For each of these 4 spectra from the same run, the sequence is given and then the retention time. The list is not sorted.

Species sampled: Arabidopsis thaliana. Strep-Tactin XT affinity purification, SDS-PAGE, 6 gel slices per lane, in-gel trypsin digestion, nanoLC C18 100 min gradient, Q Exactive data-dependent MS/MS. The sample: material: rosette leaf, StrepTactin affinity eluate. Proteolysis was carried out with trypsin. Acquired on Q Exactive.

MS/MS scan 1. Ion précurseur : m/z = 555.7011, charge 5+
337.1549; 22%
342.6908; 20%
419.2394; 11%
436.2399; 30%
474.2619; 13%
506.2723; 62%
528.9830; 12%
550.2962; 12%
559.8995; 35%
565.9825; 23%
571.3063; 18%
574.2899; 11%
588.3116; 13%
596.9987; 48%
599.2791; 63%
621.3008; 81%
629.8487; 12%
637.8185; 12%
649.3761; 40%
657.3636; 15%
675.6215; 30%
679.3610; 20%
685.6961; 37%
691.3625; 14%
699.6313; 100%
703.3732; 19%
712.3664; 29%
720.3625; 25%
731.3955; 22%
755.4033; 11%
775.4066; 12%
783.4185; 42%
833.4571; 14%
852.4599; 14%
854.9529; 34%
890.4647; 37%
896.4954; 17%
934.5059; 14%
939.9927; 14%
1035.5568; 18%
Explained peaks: 419.2394: y3, 506.2723: y4, 621.3008: y5, 720.3625: y6, 833.4571: y7, 934.5059: y8, 1035.5568: y9, 679.3610: y12^2, 854.9529: y15^2, 890.4647: y16^2, 939.9927: y17^2, 599.2791: b5, 712.3664: b6, 783.4185: b7, 896.4954: b8, 685.6961: b19^3
Match: DNVRNIAIVAHVDHGKTTLVDSMLR (99%)
Eluted at 23.5 min

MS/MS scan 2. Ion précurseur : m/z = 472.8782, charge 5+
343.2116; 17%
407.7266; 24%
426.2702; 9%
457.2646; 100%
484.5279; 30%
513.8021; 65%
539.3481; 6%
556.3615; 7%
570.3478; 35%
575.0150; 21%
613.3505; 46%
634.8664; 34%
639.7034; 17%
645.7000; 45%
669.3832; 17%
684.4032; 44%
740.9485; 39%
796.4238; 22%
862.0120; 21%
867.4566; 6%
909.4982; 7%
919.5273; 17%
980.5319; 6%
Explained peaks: 556.3615: y4, 343.2116: y5^2, 407.7266: y6^2, 457.2646: y7^2, 513.8021: y8^2, 570.3478: y9^2, 634.8664: y10^2, 684.4032: y11^2, 740.9485: y12^2, 862.0120: y15^2, 575.0150: y15^3, 919.5273: y16^2, 613.3505: y16^3, 645.7000: y17^3, 669.3832: y18^3, 426.2702: b5, 539.3481: y4-NH3
Match: AGLIAPDGGKLVELIVEEPKRR (99%)
Eluted at 26.5 min

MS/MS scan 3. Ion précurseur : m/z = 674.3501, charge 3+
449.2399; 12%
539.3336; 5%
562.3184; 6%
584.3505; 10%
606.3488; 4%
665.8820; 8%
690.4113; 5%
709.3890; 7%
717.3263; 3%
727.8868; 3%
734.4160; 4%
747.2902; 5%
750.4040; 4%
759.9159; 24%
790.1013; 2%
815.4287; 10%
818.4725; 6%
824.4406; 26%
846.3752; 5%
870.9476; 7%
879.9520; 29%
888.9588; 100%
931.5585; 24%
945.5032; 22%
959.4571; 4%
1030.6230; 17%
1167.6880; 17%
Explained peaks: 449.2399: y5, 562.3184: y6, 690.4113: y7, 818.4725: y8, 931.5585: y9, 1030.6230: y10, 1167.6880: y11, 584.3505: y11^2, 665.8820: y12^2, 709.3890: y13^2, 759.9159: y14^2, 824.4406: y15^2, 888.9588: y16^2, 945.5032: y17^2, 815.4287: y15-H2O^2, 879.9520: y16-H2O^2
Match: MIEETSYHVLQKITGSGK (99%)
Eluted at 23.4 min

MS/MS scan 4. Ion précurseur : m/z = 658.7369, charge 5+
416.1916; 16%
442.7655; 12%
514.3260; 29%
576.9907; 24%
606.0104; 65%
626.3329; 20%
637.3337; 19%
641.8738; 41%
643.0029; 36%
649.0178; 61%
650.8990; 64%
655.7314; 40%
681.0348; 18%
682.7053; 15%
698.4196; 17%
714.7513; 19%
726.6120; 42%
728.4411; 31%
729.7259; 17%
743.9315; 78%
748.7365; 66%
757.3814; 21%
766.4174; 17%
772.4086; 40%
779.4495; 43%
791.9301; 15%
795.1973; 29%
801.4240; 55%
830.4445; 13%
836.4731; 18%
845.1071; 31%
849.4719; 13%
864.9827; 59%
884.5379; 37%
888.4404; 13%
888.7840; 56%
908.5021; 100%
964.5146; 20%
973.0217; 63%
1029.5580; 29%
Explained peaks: 650.8990: y10^2, 743.9315: y12^2, 779.4495: y13^2, 836.4731: y14^2, 864.9827: y15^2, 576.9907: y15^3, 908.5021: y16^2, 606.0104: y16^3, 973.0217: y17^2, 649.0178: y17^3, 1029.5580: y18^2, 729.7259: y19^3, 748.7365: y20^3, 772.4086: y21^3, 801.4240: y22^3, 845.1071: y23^3, 888.7840: y24^3, 416.1916: b4, 626.3329: b6, 757.3814: b7, 964.5146: y17-NH3^2
Match: MGINPIMMSAGELESGNAGEPAKLIRQRYR (99%)
Eluted at 26.5 min